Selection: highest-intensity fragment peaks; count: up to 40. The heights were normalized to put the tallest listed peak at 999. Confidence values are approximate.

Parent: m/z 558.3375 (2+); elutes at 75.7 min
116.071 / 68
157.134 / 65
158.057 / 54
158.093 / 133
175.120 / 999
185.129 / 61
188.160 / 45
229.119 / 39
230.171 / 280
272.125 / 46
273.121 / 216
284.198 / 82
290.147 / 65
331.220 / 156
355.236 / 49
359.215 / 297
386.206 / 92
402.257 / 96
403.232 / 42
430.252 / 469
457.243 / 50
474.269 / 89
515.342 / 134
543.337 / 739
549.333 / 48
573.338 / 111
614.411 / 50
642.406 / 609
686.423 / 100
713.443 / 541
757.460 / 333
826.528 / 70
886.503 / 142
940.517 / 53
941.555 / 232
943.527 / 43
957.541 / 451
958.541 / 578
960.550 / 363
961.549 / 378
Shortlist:
- (tmt)-EAIVALDR: 0.99
Formula: C46[13C]4H87N12[15N]O15 | Precursor error: +5.0 ppm | Backbone bonds with an ion: 7 of 7 | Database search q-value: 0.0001 | Protein: Quinolinate synthase (nadA, B8FY93) | Protein positions: 347-354 | Organism: Desulfitobacterium hafniense
Marked peaks:
116.071 / 68 [?]
157.134 / 65 [internal AI-CO]
158.057 / 54 [?]
158.093 / 133 [y1-NH3]
175.120 / 999 [y1]
185.129 / 61 [internal AI]
188.160 / 45 [?]
229.119 / 39 [internal LD]
230.171 / 280 [tag ion]
272.125 / 46 [?]
273.121 / 216 [y2-NH3]
284.198 / 82 [internal AIV]
290.147 / 65 [y2]
331.220 / 156 [a1]
355.236 / 49 [internal AIVA]
359.215 / 297 [b1]
386.206 / 92 [y3-NH3]
402.257 / 96 [a2]
403.232 / 42 [y3]
430.252 / 469 [b2]
457.243 / 50 [y4-NH3]
474.269 / 89 [y4]
515.342 / 134 [a3]
543.337 / 739 [b3]
549.333 / 48 [parent-H2O²⁺]
573.338 / 111 [y5]
614.411 / 50 [a4]
642.406 / 609 [b4]
686.423 / 100 [y6]
713.443 / 541 [b5]
757.460 / 333 [y7]
826.528 / 70 [b6]
886.503 / 142 [?]
940.517 / 53 [?]
941.555 / 232 [b7]
943.527 / 43 [?]
957.541 / 451 [?]
958.541 / 578 [?]
960.550 / 363 [?]
961.549 / 378 [?]

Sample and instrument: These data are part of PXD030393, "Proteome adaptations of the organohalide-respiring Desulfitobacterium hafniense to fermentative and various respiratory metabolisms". The analysed material came from Desulfitobacterium hafniense DCB-2. The sample: strain: DCB-2; material: cells; extract: OFF-Gel peptide fraction; fraction: 01. Digestion: trypsin. Fragment spectra were generated by HCD and measured on Orbitrap Fusion Lumos.